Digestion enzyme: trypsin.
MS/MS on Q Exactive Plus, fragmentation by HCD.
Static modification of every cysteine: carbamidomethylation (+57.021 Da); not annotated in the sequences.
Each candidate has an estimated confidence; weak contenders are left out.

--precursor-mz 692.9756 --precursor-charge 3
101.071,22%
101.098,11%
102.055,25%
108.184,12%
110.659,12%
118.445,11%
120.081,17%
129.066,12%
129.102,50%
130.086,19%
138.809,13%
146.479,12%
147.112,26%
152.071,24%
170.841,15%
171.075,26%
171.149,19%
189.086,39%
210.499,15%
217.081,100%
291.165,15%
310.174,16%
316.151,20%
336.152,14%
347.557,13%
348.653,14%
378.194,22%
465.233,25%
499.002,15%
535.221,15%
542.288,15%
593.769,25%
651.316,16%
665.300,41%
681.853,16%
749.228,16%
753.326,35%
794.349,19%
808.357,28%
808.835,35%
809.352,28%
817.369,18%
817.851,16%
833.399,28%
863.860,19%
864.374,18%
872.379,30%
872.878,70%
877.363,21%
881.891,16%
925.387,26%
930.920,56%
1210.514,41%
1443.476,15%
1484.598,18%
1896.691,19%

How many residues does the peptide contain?
The peptide has 20 residues.

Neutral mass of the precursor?
It comes to 2075.905 Da, via (m/z − 1.00728) × 3.

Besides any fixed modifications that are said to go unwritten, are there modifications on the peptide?
None to report.

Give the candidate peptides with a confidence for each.
TDVQQTGHGVEMEAESSGSK
Probability: 0.99

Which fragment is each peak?
147.112 y1 | 291.165 y3 | 378.194 y4 | 465.233 y5 | 665.300 y7 | 794.349 y8 | 925.387 y9 | 1210.514 y12 | 753.326 y15 2+ | 930.920 y18 2+ | 217.081 b2 | 316.151 b3 | 129.102 y1-H2O | 130.086 y1-NH3 | 808.357 y16-H2O 2+ | 808.835 y16-NH3 2+ | 872.379 y17-H2O 2+ | 872.878 y17-NH3 2+ | 189.086 a2 | 101.071 imm(Q) | 102.055 imm(E)

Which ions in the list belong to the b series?
b2 and b3.

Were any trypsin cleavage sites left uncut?
None.

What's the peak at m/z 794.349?
The peak at m/z 794.349 is y8: the last 8 residues (EAESSGSK), charge 1+.

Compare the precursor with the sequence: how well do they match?
The m/z calculates to 692.9761, so the error is -0.8 ppm.